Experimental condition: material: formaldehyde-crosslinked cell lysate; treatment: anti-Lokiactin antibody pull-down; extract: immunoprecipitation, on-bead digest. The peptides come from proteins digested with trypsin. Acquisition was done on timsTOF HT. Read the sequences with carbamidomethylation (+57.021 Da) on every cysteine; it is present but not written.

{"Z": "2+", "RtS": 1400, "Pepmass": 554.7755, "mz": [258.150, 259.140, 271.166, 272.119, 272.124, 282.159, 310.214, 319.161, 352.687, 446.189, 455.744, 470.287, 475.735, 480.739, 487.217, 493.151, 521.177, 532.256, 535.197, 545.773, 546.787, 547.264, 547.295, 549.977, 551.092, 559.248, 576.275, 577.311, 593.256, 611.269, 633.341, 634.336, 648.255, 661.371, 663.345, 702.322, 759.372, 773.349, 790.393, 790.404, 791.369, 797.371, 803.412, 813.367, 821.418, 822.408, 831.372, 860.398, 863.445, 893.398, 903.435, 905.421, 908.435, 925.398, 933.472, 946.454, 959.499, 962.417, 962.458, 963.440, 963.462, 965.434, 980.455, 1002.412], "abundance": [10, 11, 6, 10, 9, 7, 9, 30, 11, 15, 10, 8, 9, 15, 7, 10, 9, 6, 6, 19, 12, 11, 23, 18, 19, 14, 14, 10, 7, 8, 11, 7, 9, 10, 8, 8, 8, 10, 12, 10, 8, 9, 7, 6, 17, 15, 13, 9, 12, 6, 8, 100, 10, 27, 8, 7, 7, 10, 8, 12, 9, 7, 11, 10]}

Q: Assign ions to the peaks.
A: 319.161 [y(3)], 611.269 [y(5)], 821.418 [y(7)], 790.393 [b(6)], 905.421 [b(7)], 962.458 [b(8)], 593.256 [y(5)-H2O], 959.499 [y(8)-H2O], 480.739 [y(8)-NH3 2+], 545.773 [precursor-H2O 2+], 963.462 [b(8) 13C]

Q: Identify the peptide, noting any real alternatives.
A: MRPLYEDGK 90%